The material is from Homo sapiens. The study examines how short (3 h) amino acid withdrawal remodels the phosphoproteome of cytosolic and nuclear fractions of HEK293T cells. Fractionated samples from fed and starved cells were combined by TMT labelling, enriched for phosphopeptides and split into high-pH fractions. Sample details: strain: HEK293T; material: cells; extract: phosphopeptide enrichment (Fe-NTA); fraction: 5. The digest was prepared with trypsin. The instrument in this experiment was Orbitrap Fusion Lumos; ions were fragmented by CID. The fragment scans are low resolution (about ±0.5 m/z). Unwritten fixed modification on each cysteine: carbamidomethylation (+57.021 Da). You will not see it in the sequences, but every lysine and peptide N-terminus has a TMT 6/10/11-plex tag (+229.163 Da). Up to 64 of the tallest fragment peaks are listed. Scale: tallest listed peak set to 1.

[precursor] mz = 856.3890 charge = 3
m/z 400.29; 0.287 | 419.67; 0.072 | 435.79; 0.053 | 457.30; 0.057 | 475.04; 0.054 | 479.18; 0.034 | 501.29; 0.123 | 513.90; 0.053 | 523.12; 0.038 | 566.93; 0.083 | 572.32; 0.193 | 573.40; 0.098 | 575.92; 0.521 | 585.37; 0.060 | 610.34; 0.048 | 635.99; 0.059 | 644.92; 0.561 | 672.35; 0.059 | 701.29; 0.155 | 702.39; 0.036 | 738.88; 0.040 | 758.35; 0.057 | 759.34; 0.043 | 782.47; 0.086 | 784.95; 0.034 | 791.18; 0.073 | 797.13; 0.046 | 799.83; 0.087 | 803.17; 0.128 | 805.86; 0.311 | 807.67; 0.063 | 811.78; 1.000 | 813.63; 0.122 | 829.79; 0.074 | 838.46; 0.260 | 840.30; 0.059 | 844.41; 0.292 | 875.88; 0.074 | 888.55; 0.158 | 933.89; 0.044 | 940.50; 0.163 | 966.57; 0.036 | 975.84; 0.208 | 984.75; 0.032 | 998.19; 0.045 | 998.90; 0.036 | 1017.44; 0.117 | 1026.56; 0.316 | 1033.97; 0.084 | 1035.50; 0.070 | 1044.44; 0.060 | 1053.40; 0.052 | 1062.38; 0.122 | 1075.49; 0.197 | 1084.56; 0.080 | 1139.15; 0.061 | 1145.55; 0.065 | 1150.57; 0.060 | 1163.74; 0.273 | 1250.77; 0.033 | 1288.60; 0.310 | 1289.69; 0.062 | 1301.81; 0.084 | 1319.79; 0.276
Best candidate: VQQSSESSTSS[+79.9663]PSQHEATPGAR [strong]
Elemental formula: C97[13C]4H165N31[15N]O44P
Calculated mass: 2566.1500 Da
Precursor error: -1.9 ppm
Cleavages seen: 13 of 21
Precursor neutral mass: 2566.145 Da
Fragment annotation: {"y4": 400.29, "b2": 457.30, "y5": 501.29, "y11-H2O++": 566.93, "y6": 572.32, "y11++": 575.92, "b3": 585.37, "y12-H3PO4++": 610.34, "b4": 672.35, "y7": 701.29, "y7 M+1": 702.39, "y8": 838.46, "y16++": 840.30, "b6": 888.55, "b15++": 933.89, "y9": 966.57, "b17++": 1033.97, "b18-H2O++": 1075.49, "b9-H2O": 1145.55, "y11": 1150.57, "b9": 1163.74, "b10": 1250.77}